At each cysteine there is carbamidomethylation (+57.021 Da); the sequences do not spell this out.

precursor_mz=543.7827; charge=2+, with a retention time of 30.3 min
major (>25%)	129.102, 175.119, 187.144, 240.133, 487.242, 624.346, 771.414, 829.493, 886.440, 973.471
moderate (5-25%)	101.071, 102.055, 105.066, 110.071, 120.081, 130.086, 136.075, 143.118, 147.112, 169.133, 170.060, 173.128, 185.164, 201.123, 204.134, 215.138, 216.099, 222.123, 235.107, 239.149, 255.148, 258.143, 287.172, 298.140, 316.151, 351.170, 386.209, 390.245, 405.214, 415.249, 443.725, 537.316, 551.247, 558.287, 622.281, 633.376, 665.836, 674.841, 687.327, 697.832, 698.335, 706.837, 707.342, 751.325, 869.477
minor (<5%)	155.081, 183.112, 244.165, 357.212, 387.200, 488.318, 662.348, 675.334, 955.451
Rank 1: LSDFSFSKR
Reliability: near certain
Mods: none | Formula: C49H75N13O15 | Calculated monoisotopic mass: 1085.5506 Da | Matched intensity: 37% | Bond coverage: 7 of 8 | Protein match: Testis-specific serine/threonine-protein kinase 1 (TSSK1B, Q9BXA7) | Position in protein: 152-160 | Taxon: Homo sapiens | Observed mass: 1085.551 Da | Order not shown by the fragments: S7-K8
Identified fragments:
y5: 624.35
y8: 973.47
y7: 886.44
y6: 771.41
y8 2+: 487.24
y1: 175.12
a2: 173.13
imm(F): 120.08
y4: 537.32
b2: 201.12
b3: 316.15
y3: 390.25
y6 2+: 386.21
y7 2+: 443.73
b3-H2O: 298.14
b2-H2O: 183.11
y8-H2O: 955.45

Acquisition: Sample: Homo sapiens. Digested with trypsin. Fragmentation | HCD.